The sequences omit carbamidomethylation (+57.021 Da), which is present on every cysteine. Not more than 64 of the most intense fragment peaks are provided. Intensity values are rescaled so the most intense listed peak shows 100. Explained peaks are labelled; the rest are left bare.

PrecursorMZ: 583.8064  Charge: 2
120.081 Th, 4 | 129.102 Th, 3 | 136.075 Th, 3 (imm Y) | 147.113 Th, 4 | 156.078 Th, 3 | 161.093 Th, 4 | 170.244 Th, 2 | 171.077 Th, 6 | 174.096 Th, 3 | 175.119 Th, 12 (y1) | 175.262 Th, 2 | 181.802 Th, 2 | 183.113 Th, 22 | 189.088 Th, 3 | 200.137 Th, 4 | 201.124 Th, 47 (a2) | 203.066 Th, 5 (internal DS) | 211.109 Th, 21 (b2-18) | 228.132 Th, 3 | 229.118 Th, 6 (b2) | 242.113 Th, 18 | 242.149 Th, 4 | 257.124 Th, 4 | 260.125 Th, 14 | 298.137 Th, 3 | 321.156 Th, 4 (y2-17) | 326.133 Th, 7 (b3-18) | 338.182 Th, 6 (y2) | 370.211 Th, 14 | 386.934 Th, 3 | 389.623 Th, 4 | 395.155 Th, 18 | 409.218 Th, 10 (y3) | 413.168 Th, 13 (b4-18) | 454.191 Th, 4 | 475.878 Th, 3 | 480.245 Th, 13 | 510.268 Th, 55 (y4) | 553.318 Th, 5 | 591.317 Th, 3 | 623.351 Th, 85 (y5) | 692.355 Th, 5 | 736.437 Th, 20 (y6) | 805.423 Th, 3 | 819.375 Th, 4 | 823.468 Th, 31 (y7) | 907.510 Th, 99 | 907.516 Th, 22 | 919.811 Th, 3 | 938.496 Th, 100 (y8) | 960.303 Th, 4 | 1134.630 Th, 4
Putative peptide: EVDSLITAYR (confident)
Molecular formula: C51H83N13O18
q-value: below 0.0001
Species: Trichoplusia ni

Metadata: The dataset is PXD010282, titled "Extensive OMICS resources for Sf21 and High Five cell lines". Species listed for the study: Spodoptera frugiperda and Trichoplusia ni. Experimental condition: strain: High Five; material: cells; extract: tryptic peptides, high pH reversed-phase prefractionated; method: MaxQuant Andromeda peak list, HCD FTMS. Proteolytic enzyme: trypsin. Fragment peaks have been charge-reduced to 1+ wherever their charge could be determined.